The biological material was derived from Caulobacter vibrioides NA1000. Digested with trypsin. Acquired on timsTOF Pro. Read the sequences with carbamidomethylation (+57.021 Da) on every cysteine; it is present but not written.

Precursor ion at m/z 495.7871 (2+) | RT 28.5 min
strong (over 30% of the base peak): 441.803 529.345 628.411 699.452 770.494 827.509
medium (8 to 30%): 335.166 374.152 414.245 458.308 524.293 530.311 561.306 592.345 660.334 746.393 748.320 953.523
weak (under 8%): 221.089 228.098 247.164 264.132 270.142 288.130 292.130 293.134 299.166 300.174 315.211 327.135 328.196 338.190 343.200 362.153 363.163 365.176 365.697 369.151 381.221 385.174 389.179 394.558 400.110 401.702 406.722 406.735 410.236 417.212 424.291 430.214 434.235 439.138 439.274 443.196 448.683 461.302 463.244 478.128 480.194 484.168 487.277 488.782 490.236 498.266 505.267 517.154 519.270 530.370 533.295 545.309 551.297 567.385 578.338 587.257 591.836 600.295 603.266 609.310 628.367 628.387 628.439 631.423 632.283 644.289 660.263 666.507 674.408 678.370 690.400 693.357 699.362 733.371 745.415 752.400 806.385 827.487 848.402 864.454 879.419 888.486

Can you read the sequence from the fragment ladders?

The precursor ion at m/z 495.7871 carries charge 2+, so its neutral mass is 989.560 Da.

y ladder from the C-terminus, baseline water + proton = 19.018:
y ion 458.308: +439.290 = a stretch of undetermined residues
y ion 529.345: +71.037 = A
y ion 628.411: +99.066 = V
y ion 699.452: +71.041 = A
y ion 770.494: +71.042 = A
y ion 827.509: +57.015 = G
Beyond the last y ion, up to the whole peptide (MH+): 163.06 = Y

b ladder from the N-terminus, baseline proton = 1.007:
b2 221.089: +220.082 = perhaps G + Y (order unknown)
b3 292.130: +71.041 = A
b4 363.163: +71.033 = A
b ion 745.415: +382.252 = a stretch of undetermined residues
Subtracting water and the last b ion from MH+: 227.14 = perhaps A + R, or L/I + N, or Q + V (order unknown)

Between the cleavages of b 745.415 and y 458.308, by the precursor mass: 212.15 = perhaps L/I + V (order unknown)

So far the sequence reads YGAAVA[gap 212.15][gap 227.14], with masses in place of the unread parts.

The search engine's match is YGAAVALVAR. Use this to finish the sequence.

LV accounts for the 212.15 gap (calc. 212.152).
AR accounts for the 227.14 gap (calc. 227.138).
Peptide mass: 989.566 Da (calculated).

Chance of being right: 99%
Peaks accounted for:
221.089	b_2
264.132	a_3
292.130	b_3
328.196	y_3-NH3
363.163	b_4
458.308	y_4
487.277	precursor-NH3++
529.345	y_5
628.411	y_6
699.452	y_7
745.415	b_8
770.494	y_8
827.509	y_9